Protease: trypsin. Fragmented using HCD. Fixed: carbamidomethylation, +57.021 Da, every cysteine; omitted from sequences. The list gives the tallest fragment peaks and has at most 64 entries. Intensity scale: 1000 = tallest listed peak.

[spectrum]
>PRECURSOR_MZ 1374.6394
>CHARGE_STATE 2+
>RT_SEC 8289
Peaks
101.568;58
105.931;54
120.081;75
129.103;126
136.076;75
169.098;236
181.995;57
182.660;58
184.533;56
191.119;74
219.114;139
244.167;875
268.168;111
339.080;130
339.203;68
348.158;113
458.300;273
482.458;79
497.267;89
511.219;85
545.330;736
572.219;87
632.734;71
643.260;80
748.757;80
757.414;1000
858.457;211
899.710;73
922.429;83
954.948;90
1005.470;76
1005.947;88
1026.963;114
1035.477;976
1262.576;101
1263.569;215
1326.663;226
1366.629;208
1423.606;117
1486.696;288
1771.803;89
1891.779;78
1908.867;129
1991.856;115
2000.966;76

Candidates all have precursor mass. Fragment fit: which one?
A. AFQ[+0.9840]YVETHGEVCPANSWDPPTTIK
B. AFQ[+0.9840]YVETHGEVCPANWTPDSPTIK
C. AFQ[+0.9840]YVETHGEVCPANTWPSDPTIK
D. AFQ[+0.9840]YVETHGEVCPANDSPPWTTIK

AFQ[+0.9840]YVETHGEVCPANWTPDSPTIK, option B.

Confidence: secure, 99%
Annotation:
458.300: y4
545.330: y5
757.414: y7
858.457: y8
1326.663: y12
1486.696: y13
1771.803: y16
1908.867: y17
954.948: y17^2+
1005.470: y18^2+
219.114: b2
348.158: b3
511.219: b4
1262.576: b11
1991.856: b17
129.103: y1-H2O
191.119: a2
169.098: internal PA
120.081: imm(F)
136.076: imm(Y)